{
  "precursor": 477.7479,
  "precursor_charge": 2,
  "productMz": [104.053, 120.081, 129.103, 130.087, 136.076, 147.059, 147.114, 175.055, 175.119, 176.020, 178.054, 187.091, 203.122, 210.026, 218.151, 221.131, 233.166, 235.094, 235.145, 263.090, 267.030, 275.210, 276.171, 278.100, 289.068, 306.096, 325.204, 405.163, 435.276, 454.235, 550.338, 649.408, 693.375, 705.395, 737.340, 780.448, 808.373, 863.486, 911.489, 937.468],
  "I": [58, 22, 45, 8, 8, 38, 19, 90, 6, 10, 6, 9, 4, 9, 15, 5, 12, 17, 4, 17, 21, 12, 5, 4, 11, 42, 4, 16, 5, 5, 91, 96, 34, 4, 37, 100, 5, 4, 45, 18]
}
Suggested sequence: [+43.0058]-MMVAGFKK
Chance of being right: 0.90
Modifications: carbamylation on the N-terminus; Formula: C42H71N11O10S2; Calculated mass: 953.4827 Da; Backbone bonds with an ion: 5 of 7; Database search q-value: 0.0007; From protein: Heterogeneous nuclear ribonucleoprotein U (HNRNPU, Q00839); Position in protein: 537-544; Protein's organism: Homo sapiens; Residues whose order the peaks leave open: A4-F6
Matched peaks:
780.448  y(7)+
649.408  y(6)+
550.338  y(5)+
175.055  b(1)+
104.053  imm(M)
129.103  y(1)-H2O+
306.096  b(2)+
147.059  a(1)+
120.081  imm(F)
147.114  y(1)+
405.163  b(3)+
275.210  y(2)+
130.087  y(1)-NH3+
276.171  int. FK
325.204  y(6)++
278.100  a(2)+

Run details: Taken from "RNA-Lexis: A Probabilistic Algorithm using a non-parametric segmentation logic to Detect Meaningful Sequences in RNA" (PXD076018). organism=Homo sapiens. Cleavage enzyme: trypsin. Instrument for these spectra: Orbitrap Exploris 480. Processing: isotope clusters collapsed and converted to charge 1; other peaks left as measured.